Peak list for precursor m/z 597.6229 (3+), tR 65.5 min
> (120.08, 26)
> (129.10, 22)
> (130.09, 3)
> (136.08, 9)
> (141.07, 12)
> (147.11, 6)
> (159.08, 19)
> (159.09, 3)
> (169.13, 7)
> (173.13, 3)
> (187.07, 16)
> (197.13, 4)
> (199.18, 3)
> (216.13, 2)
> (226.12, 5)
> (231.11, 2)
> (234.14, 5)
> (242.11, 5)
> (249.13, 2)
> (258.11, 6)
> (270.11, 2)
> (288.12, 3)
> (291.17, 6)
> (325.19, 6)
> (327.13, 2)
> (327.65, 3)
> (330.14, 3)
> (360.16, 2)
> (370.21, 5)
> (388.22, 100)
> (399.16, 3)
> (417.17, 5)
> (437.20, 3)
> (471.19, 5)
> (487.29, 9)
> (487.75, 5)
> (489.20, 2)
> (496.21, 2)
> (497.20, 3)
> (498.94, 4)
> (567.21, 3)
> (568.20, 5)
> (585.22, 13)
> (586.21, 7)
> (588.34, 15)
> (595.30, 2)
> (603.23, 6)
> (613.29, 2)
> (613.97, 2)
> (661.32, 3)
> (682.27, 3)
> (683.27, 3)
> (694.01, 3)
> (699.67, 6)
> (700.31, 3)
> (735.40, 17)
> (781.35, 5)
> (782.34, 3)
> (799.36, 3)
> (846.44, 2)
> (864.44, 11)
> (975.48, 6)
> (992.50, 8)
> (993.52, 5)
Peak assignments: imm F at 120.08, y1-H2O at 129.10, y1-NH3 at 130.09, y1 at 147.11, a2 at 159.08, internal PV-CO at 169.13, b2 at 187.07, internal PV at 197.13, y2-H2O at 216.13, y2 at 234.14, internal PGS at 242.11, internal QE at 258.11, b3-H2O at 270.11, b3 at 288.12, y3 at 291.17, internal PVQ at 325.19, b4-H2O at 327.13, internal TGGN at 330.14, y4-H2O at 370.21, y4 at 388.22, y5 at 487.29, y9-H2O++ at 487.75, b7-H2O at 585.22, b7-NH3 at 586.21, y6 at 588.34, b7 at 603.23, b8-H2O at 682.27, b8-NH3 at 683.27, y7 at 735.40, b9-H2O at 781.35, b9 at 799.36, y8-H2O at 846.44, y8 at 864.44, y9-NH3 at 975.48, y9 at 992.50
Leading candidate: GETGGNSPVQEFTVPGSK (99%)
Modifications: none
Monoisotopic mass: 1789.8483 Da
Share of listed intensity explained: 77%
Bonds covered: 12 of 17
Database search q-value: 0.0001
Source protein: Fibronectin (FN1, P02751)
Organism: Homo sapiens
Precursor neutral mass: 1789.847 Da
Specificity: one end was not made by the enzyme
Order not shown by the fragments: G1-E2, G4-S7, P8-V9

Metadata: This sample is of Homo sapiens origin. Recorded for this sample: material: L-PRF conditioned medium; extract: conditioned medium, 3 kDa ultrafiltration. The proteins underwent trypsin digestion. Acquisition details: instrument LTQ Orbitrap Elite, fragmentation HCD.